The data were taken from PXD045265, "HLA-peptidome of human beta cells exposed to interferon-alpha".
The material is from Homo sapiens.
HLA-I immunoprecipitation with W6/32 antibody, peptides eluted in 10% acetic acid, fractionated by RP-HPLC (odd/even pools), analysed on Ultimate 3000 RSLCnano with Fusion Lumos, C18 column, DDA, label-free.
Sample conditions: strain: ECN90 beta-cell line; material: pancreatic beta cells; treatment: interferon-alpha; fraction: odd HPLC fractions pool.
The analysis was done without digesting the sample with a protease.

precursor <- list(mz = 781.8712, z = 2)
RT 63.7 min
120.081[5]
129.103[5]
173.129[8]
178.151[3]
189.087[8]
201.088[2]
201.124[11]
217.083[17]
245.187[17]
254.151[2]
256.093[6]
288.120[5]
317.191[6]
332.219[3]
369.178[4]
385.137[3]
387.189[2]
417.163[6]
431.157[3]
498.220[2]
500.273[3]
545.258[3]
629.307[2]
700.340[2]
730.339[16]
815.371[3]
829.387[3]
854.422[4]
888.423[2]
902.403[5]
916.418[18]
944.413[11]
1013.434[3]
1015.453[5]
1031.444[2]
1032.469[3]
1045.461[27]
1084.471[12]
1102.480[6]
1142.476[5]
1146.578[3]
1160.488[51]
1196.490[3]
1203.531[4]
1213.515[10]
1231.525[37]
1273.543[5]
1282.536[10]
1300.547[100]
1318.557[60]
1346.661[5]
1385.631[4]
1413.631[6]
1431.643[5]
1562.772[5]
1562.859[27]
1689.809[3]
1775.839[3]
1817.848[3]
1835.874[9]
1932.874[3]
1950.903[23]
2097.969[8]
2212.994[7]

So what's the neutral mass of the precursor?
Using (m/z − 1.00728) × 2, the mass is 1561.728 Da.

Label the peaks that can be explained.
245.187 -> y2 +LL, 332.219 -> y3 +S, 1146.578 -> y10, 1346.661 -> y12 +AE, 217.083 -> b2 +SE, 288.120 -> b3 +A, 417.163 -> b4 +E, 545.258 -> b5 +K, 730.339 -> b7 +GQ, 916.418 -> b8 +W, 1045.461 -> b9 +E, 1160.488 -> b10 +D, 1231.525 -> b11 +A, 1318.557 -> b12 +S, 1431.643 -> b13 +L, 500.273 -> y5-H2O, 1142.476 -> b10-H2O, 1213.515 -> b11-H2O, 1300.547 -> b12-H2O, 1413.631 -> b13-H2O, 189.087 -> a2, 888.423 -> a8, 1203.531 -> a11, 173.129 -> internal-SL-CO, 201.088 -> internal-EA, 201.124 -> internal-SL, 387.189 -> internal-DASL, 431.157 -> internal-WED

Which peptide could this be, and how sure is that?
SEAEKGQWEDASLL (confidence 0.99)

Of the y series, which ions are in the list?
y2, y3, y10 and y12.

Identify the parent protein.
Urocortin-3 (UCN3, Q969E3), residues 41 to 54.

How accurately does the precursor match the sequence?
From the calculated m/z, 781.8703, an error of +1.2 ppm follows.

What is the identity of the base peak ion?
Peak at m/z 1300.547, assigned b12-H2O: the first 12 residues (SEAEKGQWEDAS), charge 1+ after loss of water.